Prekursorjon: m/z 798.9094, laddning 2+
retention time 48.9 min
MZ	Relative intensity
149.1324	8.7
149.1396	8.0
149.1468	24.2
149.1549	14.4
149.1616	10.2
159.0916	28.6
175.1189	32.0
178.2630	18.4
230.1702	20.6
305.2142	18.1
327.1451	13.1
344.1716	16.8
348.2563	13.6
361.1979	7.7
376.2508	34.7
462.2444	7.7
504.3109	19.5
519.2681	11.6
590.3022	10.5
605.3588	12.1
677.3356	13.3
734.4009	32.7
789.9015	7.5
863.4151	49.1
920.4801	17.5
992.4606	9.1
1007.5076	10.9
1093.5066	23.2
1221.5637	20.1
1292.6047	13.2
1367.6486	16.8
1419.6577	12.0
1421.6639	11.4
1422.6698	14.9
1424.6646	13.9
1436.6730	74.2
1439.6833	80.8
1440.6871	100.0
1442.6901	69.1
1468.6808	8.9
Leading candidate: [TMTpro]-AQTEWSAGTWR
P(correct): 0.99
Calculated monoisotopic mass: 1595.8017 Da
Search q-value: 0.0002
Protein's organism: Mus musculus
Order not shown by the fragments: none
Annotation:
y1 175.1189
y2 361.1979
y3 462.2444
y4 519.2681
y5 590.3022
y6 677.3356
y7 863.4151
y8 992.4606
y9 1093.5066
y10 1221.5637
b1 376.2508
b2 504.3109
b3 605.3588
b4 734.4009
b5 920.4801
b6 1007.5076
y2-NH3 344.1716
a1 348.2563
precursor-H2O^2+ 789.9015
Imm-W 159.0916
cleaved tag 305.2142

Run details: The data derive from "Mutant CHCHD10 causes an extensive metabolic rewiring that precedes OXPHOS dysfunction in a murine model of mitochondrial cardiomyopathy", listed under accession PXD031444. The sample derives from Mus musculus. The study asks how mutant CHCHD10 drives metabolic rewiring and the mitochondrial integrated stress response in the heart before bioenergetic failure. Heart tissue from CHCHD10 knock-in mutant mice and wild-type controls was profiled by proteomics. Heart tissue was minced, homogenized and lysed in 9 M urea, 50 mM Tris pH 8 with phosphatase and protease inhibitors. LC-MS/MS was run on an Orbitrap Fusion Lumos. The sample was digested using trypsin. Precursors were fragmented using HCD; instrument: Orbitrap Fusion Lumos.